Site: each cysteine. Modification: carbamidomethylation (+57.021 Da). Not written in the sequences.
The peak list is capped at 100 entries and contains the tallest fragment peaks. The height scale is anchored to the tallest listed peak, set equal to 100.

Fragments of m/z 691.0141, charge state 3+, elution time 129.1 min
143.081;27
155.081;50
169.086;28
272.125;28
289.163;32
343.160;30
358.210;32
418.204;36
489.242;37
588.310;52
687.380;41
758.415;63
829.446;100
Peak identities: 143.081 = b2; 272.125 = b3; 289.163 = y3; 343.160 = b4; 418.204 = y4; 489.242 = y5; 588.310 = y6; 687.380 = y7; 758.415 = y8; 829.446 = y9
First choice: AAEAEAGTELEAVAAVVAEGGR 0.90
Monoisotopic mass: 2070.0229 Da | Precursor mass error: -1.2 ppm | Bond coverage: 10 of 21 | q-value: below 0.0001 | Protein match: tRNA dimethylallyltransferase (CHLRE_17g717350v5, A0A2K3CQ21) | Protein positions: 60-81 | Protein's organism: Chlamydomonas reinhardtii

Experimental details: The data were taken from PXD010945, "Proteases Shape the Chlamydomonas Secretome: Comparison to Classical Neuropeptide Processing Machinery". Species: Chlamydomonas reinhardtii. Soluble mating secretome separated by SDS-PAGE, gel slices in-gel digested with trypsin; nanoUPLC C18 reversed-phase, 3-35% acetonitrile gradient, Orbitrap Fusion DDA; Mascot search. The sample: material: soluble secretome of mating gametes; extract: SDS-PAGE gel slice, tryptic digest. Protease used: trypsin. Measured on Orbitrap Fusion.